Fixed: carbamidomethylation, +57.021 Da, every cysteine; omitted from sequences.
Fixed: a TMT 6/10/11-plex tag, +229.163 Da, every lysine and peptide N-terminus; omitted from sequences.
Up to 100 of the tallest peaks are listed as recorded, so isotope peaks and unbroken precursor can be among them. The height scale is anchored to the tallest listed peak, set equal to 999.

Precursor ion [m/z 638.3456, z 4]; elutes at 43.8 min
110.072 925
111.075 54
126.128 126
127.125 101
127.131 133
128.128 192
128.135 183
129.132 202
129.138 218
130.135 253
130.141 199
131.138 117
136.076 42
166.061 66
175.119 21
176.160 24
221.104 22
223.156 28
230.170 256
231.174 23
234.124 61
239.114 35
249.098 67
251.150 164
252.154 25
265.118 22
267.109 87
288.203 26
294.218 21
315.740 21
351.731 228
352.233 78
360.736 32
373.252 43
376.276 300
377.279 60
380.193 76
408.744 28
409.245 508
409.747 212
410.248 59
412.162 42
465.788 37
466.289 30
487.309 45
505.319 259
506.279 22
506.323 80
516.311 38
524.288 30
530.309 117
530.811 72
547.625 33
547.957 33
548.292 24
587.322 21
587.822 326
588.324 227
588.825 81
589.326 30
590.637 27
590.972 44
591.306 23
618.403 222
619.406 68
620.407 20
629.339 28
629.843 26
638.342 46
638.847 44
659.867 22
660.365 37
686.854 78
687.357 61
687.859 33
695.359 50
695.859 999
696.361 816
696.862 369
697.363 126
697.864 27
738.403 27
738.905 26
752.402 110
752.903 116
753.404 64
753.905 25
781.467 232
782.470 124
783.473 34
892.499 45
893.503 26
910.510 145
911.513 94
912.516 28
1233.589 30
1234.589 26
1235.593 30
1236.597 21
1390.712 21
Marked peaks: 376.276 -> y1, 505.319 -> y2, 618.403 -> y3, 781.467 -> y4, 910.510 -> y5, 524.288 -> y6²⁺, 294.218 -> b1²⁺, 351.731 -> b2²⁺, 409.245 -> b3²⁺, 465.788 -> b4²⁺, 530.309 -> b5²⁺, 587.822 -> b6²⁺, 1390.712 -> b8, 695.859 -> b8²⁺, 752.402 -> b9²⁺, 547.625 -> b10³⁺, 590.637 -> b11³⁺, 487.309 -> y2-H2O, 892.499 -> y5-H2O, 629.339 -> b7-H2O²⁺, 686.854 -> b8-H2O²⁺, 638.342 -> parent⁴⁺, 223.156 -> int(IH-CO), 239.114 -> int(HE-CO), 249.098 -> int(HE-H2O), 251.150 -> int(IH), 267.109 -> int(HE), 380.193 -> int(IHE), 110.072 -> imm(H), 136.076 -> imm(Y), 230.170 -> cleaved tag, 126.128 -> reporter ion, 127.125 -> reporter ion, 127.131 -> reporter ion, 128.128 -> reporter ion, 128.135 -> reporter ion, 129.132 -> reporter ion, 129.138 -> reporter ion, 130.135 -> reporter ion, 130.141 -> reporter ion, 131.138 -> reporter ion, 111.075 -> imm(H) 13C, 231.174 -> cleaved tag 13C, 252.154 -> int(IH) 13C, 352.233 -> b2²⁺ 13C, 377.279 -> y1 13C, 409.747 -> b3²⁺ 13C, 410.248 -> b3²⁺ 13C2, 466.289 -> b4²⁺ 13C, 506.323 -> y2 13C, 530.811 -> b5²⁺ 13C, 547.957 -> b10³⁺ 13C, 548.292 -> b10³⁺ 13C2, 588.324 -> b6²⁺ 13C, 588.825 -> b6²⁺ 13C2, 589.326 -> b6²⁺ 13C3, 590.972 -> b11³⁺ 13C, 591.306 -> b11³⁺ 13C2, 619.406 -> y3 13C, 620.407 -> y3 13C2, 629.843 -> b7-H2O²⁺ 13C, 687.357 -> b8-H2O²⁺ 13C, 687.859 -> b8-H2O²⁺ 13C2, 696.361 -> b8²⁺ 13C, 696.862 -> b8²⁺ 13C2, 697.363 -> b8²⁺ 13C3, 752.903 -> b9²⁺ 13C, 753.404 -> b9²⁺ 13C2, 753.905 -> b9²⁺ 13C3, 782.470 -> y4 13C, 783.473 -> y4 13C2, 893.503 -> y5-H2O 13C, 911.513 -> y5 13C, 912.516 -> y5 13C2
Matches:
1. KDDLEDTDIHEYLEK (99%)
PTMs: only the fixed ones
Chemical formula: C104[13C]12H183N22[15N]3O38
Matched intensity: 93%
Bonds covered: 13 of 14
From protein: GTPase IMAP family member 4 (Gimap4, Q99JY3)
Location: 156-170
Species: Mus musculus
Observed mass: 2549.353 Da
Order not fixed by the main ion series: T7-D8

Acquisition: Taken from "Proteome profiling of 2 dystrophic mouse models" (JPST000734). The sample material stems from Mus musculus. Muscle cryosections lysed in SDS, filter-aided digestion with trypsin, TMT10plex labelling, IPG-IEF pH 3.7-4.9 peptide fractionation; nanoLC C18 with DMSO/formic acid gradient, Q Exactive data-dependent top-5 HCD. Digestion protease: trypsin. The mass spectrometer used was Q Exactive, with HCD as the fragmentation method.